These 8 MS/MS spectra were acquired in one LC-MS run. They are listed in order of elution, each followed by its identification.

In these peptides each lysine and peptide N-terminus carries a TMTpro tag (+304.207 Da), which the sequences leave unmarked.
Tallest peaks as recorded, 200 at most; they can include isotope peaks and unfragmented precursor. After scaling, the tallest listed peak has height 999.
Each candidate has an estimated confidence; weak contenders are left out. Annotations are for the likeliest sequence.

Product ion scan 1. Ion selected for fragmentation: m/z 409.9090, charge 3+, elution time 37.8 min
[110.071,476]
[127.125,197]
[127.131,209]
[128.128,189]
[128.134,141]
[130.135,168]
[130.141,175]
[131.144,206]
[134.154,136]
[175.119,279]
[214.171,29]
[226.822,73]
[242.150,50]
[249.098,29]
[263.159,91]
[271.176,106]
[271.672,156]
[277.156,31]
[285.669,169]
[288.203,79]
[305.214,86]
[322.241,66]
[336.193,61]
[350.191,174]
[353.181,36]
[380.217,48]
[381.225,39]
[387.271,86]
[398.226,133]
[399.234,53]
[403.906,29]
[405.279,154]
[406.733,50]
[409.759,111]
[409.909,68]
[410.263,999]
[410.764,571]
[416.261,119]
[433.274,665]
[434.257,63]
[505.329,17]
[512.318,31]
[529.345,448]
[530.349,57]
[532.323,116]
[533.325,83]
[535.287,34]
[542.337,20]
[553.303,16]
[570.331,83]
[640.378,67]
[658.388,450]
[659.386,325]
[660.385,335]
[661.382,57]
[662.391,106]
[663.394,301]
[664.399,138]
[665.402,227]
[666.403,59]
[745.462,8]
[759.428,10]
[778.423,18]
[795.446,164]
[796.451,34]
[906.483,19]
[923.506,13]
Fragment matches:
  110.071 Imm-H
  127.125 reporter ion
  127.131 reporter ion
  128.128 reporter ion
  128.134 reporter ion
  130.135 reporter ion
  130.141 reporter ion
  131.144 reporter ion
  134.154 reporter ion
  175.119 y1
  242.150 LQ internal
  271.176 y2-NH3
  277.156 b2-NH3 2+
  285.669 b2 2+
  288.203 y2
  305.214 whole tag
  350.191 b3 2+
  398.226 y6 2+
  403.906 parent-H2O 3+
  405.279 a1
  406.733 b4 2+
  409.909 parent 3+
  416.261 y3
  433.274 b1
  512.318 y4-NH3
  529.345 y4
  530.349 y4 isotope
  542.337 a2
  553.303 b2-NH3
  570.331 b2
  640.378 y5-H2O
  658.388 y5
  659.386 y5 isotope
  778.423 y6-NH3
  795.446 y6
  796.451 y6 isotope
Candidate sequences:
- QHELQLR | almost certain

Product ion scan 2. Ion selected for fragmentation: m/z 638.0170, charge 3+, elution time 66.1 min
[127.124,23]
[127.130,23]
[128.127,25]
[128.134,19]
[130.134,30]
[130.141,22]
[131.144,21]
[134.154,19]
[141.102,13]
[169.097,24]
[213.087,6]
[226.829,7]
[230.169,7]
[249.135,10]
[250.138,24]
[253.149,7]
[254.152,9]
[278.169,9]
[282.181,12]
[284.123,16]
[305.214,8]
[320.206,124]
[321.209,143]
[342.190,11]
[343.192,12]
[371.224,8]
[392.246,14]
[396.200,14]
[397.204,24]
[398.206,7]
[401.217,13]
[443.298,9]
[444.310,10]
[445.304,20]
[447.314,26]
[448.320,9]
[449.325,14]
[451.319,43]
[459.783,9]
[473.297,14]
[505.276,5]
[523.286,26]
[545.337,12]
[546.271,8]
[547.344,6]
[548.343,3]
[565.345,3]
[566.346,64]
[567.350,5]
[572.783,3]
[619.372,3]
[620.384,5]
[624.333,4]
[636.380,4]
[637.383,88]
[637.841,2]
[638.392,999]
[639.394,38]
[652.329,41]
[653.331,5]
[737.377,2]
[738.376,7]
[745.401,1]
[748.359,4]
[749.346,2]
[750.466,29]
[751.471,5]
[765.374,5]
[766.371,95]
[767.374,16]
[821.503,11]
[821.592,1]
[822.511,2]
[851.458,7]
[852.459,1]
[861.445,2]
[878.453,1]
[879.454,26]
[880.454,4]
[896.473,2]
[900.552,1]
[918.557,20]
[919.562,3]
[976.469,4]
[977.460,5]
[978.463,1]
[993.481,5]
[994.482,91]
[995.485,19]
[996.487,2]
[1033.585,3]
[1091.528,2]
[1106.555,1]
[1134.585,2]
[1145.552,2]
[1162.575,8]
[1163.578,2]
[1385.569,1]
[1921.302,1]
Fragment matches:
  127.124 reporter ion
  127.130 reporter ion
  128.127 reporter ion
  128.134 reporter ion
  130.134 reporter ion
  130.141 reporter ion
  131.144 reporter ion
  134.154 reporter ion
  141.102 PA-CO internal
  169.097 PA internal
  213.087 DP internal
  282.181 PAL internal
  284.123 DPA internal
  305.214 whole tag
  392.246 b1
  451.319 y1
  459.783 y6 2+
  505.276 b2-H2O
  523.286 b2
  566.346 y2
  567.350 y2 isotope
  619.372 y3-H2O
  624.333 a3
  652.329 b3
  653.331 b3 isotope
  738.376 a4
  748.359 b4-H2O
  749.346 b4-NH3
  750.466 y4
  751.471 y4 isotope
  766.371 b4
  767.374 b4 isotope
  821.503 y5
  822.511 y5 isotope
  851.458 a5
  852.459 a5 isotope
  861.445 b5-H2O
  879.454 b5
  880.454 b5 isotope
  900.552 y6-H2O
  918.557 y6
  919.562 y6 isotope
  976.469 b6-H2O
  977.460 b6-NH3
  978.463 b6-NH3 isotope
  994.482 b6
  995.485 b6 isotope
  996.487 b6 2nd isotope
  1033.585 y7
  1091.528 b7
  1145.552 b8-NH3
  1162.575 b8
  1163.578 b8 isotope
Candidate sequences:
- SMENIDPALADK | almost certain

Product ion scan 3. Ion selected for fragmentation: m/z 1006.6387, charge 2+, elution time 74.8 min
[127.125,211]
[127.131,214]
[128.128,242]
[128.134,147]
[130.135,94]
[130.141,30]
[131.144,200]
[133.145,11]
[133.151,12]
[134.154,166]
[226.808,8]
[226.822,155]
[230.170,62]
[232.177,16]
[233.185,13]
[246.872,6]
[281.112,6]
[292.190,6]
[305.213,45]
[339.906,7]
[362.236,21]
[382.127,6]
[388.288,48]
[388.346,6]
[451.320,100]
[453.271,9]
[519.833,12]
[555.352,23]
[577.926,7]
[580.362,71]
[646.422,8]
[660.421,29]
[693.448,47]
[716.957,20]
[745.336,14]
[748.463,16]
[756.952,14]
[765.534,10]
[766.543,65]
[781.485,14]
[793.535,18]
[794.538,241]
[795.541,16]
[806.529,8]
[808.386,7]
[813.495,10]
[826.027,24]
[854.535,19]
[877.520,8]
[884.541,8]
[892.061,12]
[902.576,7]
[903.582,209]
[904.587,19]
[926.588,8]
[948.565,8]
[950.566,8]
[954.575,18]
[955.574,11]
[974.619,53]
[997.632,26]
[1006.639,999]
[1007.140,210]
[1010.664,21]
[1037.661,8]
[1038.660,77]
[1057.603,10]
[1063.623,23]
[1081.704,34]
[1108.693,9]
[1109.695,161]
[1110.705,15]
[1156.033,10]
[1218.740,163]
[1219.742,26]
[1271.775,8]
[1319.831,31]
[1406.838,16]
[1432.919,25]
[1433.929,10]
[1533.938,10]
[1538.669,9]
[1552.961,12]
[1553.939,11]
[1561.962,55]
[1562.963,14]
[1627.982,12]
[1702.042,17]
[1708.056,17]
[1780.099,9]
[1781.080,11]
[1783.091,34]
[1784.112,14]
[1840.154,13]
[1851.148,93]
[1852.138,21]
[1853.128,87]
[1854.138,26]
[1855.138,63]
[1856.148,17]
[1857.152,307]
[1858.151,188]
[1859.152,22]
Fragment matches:
  127.125 reporter ion
  127.131 reporter ion
  128.128 reporter ion
  128.134 reporter ion
  130.135 reporter ion
  130.141 reporter ion
  131.144 reporter ion
  133.145 reporter ion
  133.151 reporter ion
  134.154 reporter ion
  305.213 whole tag
  362.236 b1
  451.320 y1
  453.271 PLLE internal
  555.352 b5 2+
  580.362 y2
  660.421 b7 2+
  693.448 y3
  716.957 b8 2+
  748.463 KPFA internal
  766.543 a2
  781.485 b9 2+
  794.538 b2
  795.541 b2 isotope
  806.529 y4
  826.027 y9 2+
  903.582 y5
  904.587 y5 isotope
  974.619 y6
  997.632 parent-H2O 2+
  1006.639 parent 2+
  1007.140 parent 2+ isotope
  1010.664 a4
  1038.660 b4
  1081.704 a5
  1109.695 b5
  1110.705 b5 isotope
  1218.740 y8
  1219.742 y8 isotope
  1319.831 b7
  1432.919 b8
  1433.929 b8 isotope
  1561.962 b9
  1562.963 b9 isotope
Candidate sequences:
- GKPFAPLLEK | almost certain

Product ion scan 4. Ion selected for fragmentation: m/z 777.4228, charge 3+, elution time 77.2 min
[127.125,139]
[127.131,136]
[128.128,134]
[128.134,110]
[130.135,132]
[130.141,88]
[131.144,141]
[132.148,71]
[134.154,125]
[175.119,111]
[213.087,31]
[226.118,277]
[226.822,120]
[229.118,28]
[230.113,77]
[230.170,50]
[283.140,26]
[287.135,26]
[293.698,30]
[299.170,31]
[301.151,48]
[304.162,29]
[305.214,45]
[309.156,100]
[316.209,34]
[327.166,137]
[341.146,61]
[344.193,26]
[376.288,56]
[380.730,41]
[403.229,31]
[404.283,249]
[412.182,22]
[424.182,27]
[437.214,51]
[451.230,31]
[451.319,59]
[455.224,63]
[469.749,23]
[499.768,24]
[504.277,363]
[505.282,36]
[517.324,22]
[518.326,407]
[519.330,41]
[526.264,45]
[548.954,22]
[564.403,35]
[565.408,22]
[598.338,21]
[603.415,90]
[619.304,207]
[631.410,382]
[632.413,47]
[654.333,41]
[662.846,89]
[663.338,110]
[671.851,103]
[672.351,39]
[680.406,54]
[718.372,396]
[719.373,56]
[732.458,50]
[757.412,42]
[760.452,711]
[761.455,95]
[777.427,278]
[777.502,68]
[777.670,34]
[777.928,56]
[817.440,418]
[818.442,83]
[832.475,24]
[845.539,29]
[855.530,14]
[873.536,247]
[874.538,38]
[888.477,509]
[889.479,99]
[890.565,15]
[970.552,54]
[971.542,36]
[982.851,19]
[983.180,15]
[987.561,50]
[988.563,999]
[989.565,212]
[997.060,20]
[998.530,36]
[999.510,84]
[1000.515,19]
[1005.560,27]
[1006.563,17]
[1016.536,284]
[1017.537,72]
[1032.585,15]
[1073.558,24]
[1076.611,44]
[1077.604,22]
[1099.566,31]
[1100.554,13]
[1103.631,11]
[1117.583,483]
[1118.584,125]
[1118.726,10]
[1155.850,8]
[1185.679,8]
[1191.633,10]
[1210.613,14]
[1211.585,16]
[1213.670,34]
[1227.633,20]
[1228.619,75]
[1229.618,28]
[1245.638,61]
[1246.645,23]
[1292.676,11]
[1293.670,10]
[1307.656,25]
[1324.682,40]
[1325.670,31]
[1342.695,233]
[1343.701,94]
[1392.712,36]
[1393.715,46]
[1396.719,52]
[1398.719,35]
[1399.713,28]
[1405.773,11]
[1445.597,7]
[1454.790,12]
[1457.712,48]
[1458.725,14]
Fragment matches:
  127.125 reporter ion
  127.131 reporter ion
  128.128 reporter ion
  128.134 reporter ion
  130.135 reporter ion
  130.141 reporter ion
  131.144 reporter ion
  132.148 reporter ion
  134.154 reporter ion
  175.119 y1
  213.087 DP internal
  226.118 PQ internal
  229.118 ID internal
  230.113 QT internal
  287.135 y2-NH3
  299.170 QAV internal
  301.151 y5-H2O 2+
  304.162 y2
  305.214 whole tag
  309.156 PQT-H2O internal
  327.166 PQT internal
  341.146 DPQ internal
  376.288 a1
  403.229 y3
  404.283 b1
  455.224 PQTQ internal
  499.768 y9-H2O 2+
  504.277 y4
  505.282 y4 isotope
  518.326 b2
  519.330 b2 isotope
  526.264 PQTQA internal
  603.415 a3
  619.304 y5
  631.410 b3
  632.413 b3 isotope
  662.846 y12-H2O 2+
  663.338 y12-NH3 2+
  671.851 y12 2+
  672.351 y12 2+ isotope
  718.372 y6
  719.373 y6 isotope
  732.458 a4
  760.452 b4
  761.455 b4 isotope
  777.427 parent 3+
  817.440 y7
  818.442 y7 isotope
  845.539 a5
  855.530 b5-H2O
  873.536 b5
  874.538 b5 isotope
  888.477 y8
  889.479 y8 isotope
  970.552 b6-H2O
  971.542 b6-NH3
  988.563 b6
  989.565 b6 isotope
  998.530 y9-H2O
  999.510 y9-NH3
  1000.515 y9-NH3 isotope
  1016.536 y9
  1017.537 y9 isotope
  1099.566 y10-H2O
  1100.554 y10-NH3
  1117.583 y10
  1118.584 y10 isotope
  1185.679 a8
  1213.670 b8
  1227.633 y11-H2O
  1228.619 y11-NH3
  1229.618 y11-NH3 isotope
  1245.638 y11
  1246.645 y11 isotope
  1324.682 y12-H2O
  1325.670 y12-NH3
  1342.695 y12
  1343.701 y12 isotope
  1457.712 y13
  1458.725 y13 isotope
Candidate sequences:
- VNIEIDPQTQAVVDTVER | almost certain

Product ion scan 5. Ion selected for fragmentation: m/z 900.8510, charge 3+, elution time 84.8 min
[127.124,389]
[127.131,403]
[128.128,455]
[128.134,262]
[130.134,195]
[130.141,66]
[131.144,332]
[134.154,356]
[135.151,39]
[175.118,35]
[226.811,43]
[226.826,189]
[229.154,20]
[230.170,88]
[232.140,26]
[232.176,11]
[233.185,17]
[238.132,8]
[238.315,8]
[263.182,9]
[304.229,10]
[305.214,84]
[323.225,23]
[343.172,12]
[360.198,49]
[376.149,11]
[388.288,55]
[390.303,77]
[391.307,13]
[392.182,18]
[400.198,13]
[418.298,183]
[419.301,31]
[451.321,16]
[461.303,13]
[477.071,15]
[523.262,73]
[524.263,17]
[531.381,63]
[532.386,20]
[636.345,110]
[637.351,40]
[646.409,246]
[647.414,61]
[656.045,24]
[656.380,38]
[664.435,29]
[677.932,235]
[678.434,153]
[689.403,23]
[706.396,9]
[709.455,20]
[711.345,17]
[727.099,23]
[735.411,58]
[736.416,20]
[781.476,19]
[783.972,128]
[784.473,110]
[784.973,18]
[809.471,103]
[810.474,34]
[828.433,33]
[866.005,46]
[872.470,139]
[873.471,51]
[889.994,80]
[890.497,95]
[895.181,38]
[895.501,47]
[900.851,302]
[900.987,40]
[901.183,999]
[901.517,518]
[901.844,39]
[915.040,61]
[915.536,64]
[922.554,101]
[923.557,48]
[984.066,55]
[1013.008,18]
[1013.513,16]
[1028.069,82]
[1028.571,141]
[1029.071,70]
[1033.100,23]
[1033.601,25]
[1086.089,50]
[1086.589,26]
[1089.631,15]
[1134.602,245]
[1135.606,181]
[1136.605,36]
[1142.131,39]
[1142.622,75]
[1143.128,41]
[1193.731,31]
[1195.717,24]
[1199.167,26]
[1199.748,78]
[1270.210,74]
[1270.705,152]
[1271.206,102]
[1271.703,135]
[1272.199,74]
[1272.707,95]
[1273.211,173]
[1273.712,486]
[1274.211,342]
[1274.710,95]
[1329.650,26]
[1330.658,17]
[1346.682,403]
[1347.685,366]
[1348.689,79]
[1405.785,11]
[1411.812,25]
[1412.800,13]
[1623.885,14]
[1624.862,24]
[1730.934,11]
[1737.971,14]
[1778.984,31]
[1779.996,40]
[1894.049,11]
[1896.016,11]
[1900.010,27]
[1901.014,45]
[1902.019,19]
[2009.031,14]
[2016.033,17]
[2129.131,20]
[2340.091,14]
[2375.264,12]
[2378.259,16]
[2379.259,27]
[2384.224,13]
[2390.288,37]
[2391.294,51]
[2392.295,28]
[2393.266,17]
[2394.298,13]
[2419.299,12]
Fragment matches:
  127.124 reporter ion
  127.131 reporter ion
  128.128 reporter ion
  128.134 reporter ion
  130.134 reporter ion
  130.141 reporter ion
  131.144 reporter ion
  134.154 reporter ion
  135.151 reporter ion
  175.118 y1
  232.140 y2
  305.214 whole tag
  343.172 y3-NH3
  360.198 y3
  376.149 PDY internal
  390.303 a1
  391.307 a1 isotope
  392.182 LDY internal
  400.198 YVH internal
  418.298 b1
  419.301 b1 isotope
  523.262 y4
  524.263 y4 isotope
  531.381 b2
  532.386 b2 isotope
  636.345 y5
  637.351 y5 isotope
  646.409 b3
  647.414 b3 isotope
  677.932 b6 2+
  678.434 b6 2+ isotope
  709.455 YIK internal
  711.345 PDYVHV internal
  735.411 y6
  736.416 y6 isotope
  781.476 a4
  783.972 b8 2+
  784.473 b8 2+ isotope
  784.973 b8 2+ 2nd isotope
  809.471 b4
  810.474 b4 isotope
  872.470 y7
  873.471 y7 isotope
  889.994 y12 2+
  890.497 y12 2+ isotope
  895.181 parent-NH3 3+
  900.851 parent 3+
  915.040 b10 2+
  915.536 b10 2+ isotope
  922.554 b5
  923.557 b5 isotope
  1028.069 y14 2+
  1028.571 y14 2+ isotope
  1029.071 y14 2+ 2nd isotope
  1033.100 b12 2+
  1033.601 b12 2+ isotope
  1134.602 y9
  1135.606 y9 isotope
  1136.605 y9 2nd isotope
  1142.131 y16 2+
  1142.622 y16 2+ isotope
  1143.128 y16 2+ 2nd isotope
  1329.650 y11-NH3
  1330.658 y11-NH3 isotope
  1346.682 y11
  1347.685 y11 isotope
  1348.689 y11 2nd isotope
  1778.984 y12
  1779.996 y12 isotope
Candidate sequences:
- ILDYIKPDYVHVLYQGR | almost certain

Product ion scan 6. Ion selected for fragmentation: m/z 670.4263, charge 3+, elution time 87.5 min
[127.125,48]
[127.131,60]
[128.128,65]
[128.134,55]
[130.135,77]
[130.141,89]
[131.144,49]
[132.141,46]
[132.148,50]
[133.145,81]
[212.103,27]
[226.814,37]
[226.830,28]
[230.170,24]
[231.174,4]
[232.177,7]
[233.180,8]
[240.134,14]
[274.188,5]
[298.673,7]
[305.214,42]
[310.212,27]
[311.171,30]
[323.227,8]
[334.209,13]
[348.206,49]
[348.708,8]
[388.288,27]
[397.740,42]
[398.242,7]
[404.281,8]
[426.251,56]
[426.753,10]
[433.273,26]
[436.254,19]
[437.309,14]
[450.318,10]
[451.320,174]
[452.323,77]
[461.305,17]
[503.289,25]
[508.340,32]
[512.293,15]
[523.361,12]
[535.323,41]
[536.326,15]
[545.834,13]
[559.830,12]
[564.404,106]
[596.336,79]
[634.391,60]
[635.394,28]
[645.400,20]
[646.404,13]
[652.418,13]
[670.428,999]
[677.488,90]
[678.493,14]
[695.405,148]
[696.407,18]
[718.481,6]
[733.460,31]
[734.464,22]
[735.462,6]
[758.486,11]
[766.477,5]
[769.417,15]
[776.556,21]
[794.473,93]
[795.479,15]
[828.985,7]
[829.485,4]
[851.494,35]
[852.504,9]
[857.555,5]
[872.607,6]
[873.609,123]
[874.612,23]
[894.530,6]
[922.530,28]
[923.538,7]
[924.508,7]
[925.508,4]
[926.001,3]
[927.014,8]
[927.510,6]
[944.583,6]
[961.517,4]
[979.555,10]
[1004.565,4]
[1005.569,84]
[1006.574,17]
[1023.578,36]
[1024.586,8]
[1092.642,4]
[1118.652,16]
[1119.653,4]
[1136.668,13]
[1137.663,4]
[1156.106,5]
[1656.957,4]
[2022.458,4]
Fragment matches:
  127.125 reporter ion
  127.131 reporter ion
  128.128 reporter ion
  128.134 reporter ion
  130.135 reporter ion
  130.141 reporter ion
  131.144 reporter ion
  132.141 reporter ion
  132.148 reporter ion
  133.145 reporter ion
  305.214 whole tag
  310.212 LPV internal
  433.273 b1
  437.309 y5 2+
  451.320 y1
  452.323 y1 isotope
  564.404 y2
  596.336 b2
  670.428 parent 3+
  677.488 y3
  678.493 y3 isotope
  695.405 b3
  696.407 b3 isotope
  766.477 a4
  776.556 y4
  794.473 b4
  795.479 b4 isotope
  851.494 b5
  852.504 b5 isotope
  873.609 y5
  874.612 y5 isotope
  894.530 a6
  922.530 b6
  923.538 b6 isotope
  1005.569 b7-H2O
  1006.574 b7-H2O isotope
  1023.578 b7
  1024.586 b7 isotope
  1118.652 b8-H2O
  1119.653 b8-H2O isotope
  1136.668 b8
  1137.663 b8 isotope
Candidate sequences:
- QYVVGATLPVLLK | almost certain

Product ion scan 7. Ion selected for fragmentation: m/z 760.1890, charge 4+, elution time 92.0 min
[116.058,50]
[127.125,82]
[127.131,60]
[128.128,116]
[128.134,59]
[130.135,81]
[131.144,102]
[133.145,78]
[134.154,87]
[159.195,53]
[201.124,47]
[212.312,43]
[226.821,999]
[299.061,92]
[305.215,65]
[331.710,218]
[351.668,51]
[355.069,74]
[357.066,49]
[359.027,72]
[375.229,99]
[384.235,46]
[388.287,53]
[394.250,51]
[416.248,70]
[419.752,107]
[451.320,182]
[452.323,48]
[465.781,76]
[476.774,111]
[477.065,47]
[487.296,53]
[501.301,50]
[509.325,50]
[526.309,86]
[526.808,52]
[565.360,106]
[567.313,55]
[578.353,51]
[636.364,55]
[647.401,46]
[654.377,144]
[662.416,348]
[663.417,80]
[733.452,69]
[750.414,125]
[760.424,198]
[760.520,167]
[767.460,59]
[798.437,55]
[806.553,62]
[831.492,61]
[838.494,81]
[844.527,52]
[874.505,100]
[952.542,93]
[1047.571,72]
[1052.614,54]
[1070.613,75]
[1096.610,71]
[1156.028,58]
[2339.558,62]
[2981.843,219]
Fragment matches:
  127.125 reporter ion
  127.131 reporter ion
  128.128 reporter ion
  128.134 reporter ion
  130.135 reporter ion
  131.144 reporter ion
  133.145 reporter ion
  134.154 reporter ion
  305.215 whole tag
  331.710 y3 2+
  451.320 y1
  452.323 y1 isotope
  565.360 y2
  636.364 b3-H2O
  654.377 b3
  662.416 y3
  663.417 y3 isotope
  733.452 y4
  767.460 b4
  838.494 b5
  874.505 b13 2+
  952.542 b6
  1096.610 b17 2+
Candidate sequences:
- TFTIANVIADLQRPTM(ox)VLAPNK | highly likely

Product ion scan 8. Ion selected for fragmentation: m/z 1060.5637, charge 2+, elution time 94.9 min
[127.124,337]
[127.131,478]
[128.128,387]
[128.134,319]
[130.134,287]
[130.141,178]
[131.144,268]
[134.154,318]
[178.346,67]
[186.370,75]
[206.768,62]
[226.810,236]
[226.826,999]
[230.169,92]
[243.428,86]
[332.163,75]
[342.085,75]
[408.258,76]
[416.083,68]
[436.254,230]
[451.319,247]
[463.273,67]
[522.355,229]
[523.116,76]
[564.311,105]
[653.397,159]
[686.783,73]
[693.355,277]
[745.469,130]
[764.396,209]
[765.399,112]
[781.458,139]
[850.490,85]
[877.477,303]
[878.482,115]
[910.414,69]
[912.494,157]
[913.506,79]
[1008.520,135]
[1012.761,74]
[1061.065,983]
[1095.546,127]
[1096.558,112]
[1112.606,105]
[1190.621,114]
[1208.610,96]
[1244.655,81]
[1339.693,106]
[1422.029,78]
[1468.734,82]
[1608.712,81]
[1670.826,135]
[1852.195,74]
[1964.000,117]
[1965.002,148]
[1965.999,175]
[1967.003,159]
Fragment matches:
  127.124 reporter ion
  127.131 reporter ion
  128.128 reporter ion
  128.134 reporter ion
  130.134 reporter ion
  130.141 reporter ion
  131.144 reporter ion
  134.154 reporter ion
  332.163 LMS internal
  408.258 a1
  436.254 b1
  451.319 y1
  522.355 y2
  564.311 b2
  653.397 y3
  693.355 b3
  764.396 b4
  765.399 b4 isotope
  781.458 y4
  877.477 b5
  878.482 b5 isotope
  912.494 y5
  1008.520 b6
  1095.546 b7
  1096.558 b7 isotope
  1112.606 y7
  1190.621 b8-H2O
Candidate sequences:
- MQEALMSLMQMAK | almost certain

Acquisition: Peptides were produced with trypsin as the protease. The data come from Orbitrap Fusion Lumos.